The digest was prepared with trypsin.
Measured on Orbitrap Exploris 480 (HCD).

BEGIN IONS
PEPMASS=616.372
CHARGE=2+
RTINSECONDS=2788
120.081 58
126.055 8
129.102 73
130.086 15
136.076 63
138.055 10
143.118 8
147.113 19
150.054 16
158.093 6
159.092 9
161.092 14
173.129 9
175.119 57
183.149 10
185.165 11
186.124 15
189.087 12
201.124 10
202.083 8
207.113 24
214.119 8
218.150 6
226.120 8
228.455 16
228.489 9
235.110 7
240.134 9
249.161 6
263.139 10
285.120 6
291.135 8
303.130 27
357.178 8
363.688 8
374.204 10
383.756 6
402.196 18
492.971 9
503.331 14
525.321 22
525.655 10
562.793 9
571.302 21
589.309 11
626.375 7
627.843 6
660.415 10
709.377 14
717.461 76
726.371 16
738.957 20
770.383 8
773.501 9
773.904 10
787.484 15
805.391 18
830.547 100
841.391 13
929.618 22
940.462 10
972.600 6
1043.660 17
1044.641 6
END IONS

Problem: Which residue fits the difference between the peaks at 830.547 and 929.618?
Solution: Peak-to-peak difference 99.071; matches valine (V), residue mass 99.068.

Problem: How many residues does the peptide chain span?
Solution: It contains 11 residues.

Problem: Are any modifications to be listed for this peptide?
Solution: No reportable modification.

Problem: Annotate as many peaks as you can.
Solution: 158.093: y(1)-NH3+, 161.092: a(2)+, 175.119: y(1)+, 189.087: b(2)+, 285.120: b(3)-H2O+, 303.130: b(3)+, 374.204: a(4)+, 402.196: b(4)+, 503.331: y(4)+, 717.461: y(6)+, 830.547: y(7)+, 929.618: y(8)+, 1043.660: y(9)+

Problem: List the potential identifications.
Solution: TSNVLTLSLKR - 99%

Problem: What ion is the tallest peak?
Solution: The ion y(7)+ gives the peak at m/z 830.547; it corresponds to the last 7 residues (LTLSLKR), charge 1+.

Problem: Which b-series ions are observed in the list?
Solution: b2, b3 and b4.

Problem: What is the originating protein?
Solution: Ubiquitin carboxyl-terminal hydrolase 36 (USP36, Q9P275), residues 320 to 330.

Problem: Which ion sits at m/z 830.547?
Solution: m/z 830.547 represents y(7)+, namely the last 7 residues (LTLSLKR), charge 1+.